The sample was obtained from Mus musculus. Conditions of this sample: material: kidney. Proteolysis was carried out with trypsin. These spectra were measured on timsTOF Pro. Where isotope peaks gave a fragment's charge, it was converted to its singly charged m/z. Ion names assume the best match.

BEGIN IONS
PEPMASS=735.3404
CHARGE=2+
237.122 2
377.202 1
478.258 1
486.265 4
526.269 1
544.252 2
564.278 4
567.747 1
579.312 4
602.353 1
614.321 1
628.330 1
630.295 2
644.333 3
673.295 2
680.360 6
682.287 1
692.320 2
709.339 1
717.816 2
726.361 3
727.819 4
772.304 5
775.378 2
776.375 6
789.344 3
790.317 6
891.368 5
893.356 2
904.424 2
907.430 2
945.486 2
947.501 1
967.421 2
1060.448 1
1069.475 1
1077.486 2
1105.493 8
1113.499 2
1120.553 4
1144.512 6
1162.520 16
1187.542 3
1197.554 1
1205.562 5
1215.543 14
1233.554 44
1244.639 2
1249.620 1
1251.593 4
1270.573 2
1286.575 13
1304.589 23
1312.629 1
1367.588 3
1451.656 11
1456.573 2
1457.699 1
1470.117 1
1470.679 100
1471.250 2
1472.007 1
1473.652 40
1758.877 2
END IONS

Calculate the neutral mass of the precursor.
(m/z − 1.00728) × 2 = 1468.666 Da.

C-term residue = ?
Residue: phenylalanine (F).

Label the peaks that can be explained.
237.122 is y2 +AF, 579.312 is y5 +K(hib)GA, 680.360 is y6 +T, 790.317 is b6, 891.368 is b7 +T, 1105.493 is b8 +K(hib), 1162.520 is b9 +G, 1233.554 is b10 +A, 1304.589 is b11 +A, 772.304 is b6-H2O, 544.252 is b8-H2O++, 1144.512 is b9-H2O, 1215.543 is b10-H2O, 1286.575 is b11-H2O, 1205.562 is a10

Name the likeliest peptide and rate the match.
EC(cam)HYSITK(hib)GAAF, probable

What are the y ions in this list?
y2, y5 and y6.

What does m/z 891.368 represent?
The peak at m/z 891.368 is the ion b7, which here means the first 7 residues (ECHYSIT), charge 1+.